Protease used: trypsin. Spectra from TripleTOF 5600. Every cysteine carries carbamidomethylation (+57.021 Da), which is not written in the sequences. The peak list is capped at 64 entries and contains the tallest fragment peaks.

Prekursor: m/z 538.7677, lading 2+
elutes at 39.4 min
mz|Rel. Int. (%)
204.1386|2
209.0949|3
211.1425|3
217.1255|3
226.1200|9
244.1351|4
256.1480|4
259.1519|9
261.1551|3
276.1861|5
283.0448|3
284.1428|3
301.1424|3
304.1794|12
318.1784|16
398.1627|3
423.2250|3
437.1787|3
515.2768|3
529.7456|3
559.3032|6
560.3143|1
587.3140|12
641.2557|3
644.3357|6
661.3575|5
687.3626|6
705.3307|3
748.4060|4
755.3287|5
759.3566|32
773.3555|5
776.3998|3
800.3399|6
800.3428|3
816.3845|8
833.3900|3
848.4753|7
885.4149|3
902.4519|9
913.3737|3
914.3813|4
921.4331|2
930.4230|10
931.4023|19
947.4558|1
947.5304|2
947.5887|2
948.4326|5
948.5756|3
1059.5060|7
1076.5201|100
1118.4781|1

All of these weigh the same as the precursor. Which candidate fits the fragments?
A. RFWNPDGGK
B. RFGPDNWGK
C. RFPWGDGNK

C, i.e. RFPWGDGNK.

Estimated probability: 0.99
What each peak is:
261.16 y2
318.18 y3
773.36 y7
304.18 b2
587.31 b4
644.34 b5
759.36 b6
816.38 b7
930.42 b8
276.19 a2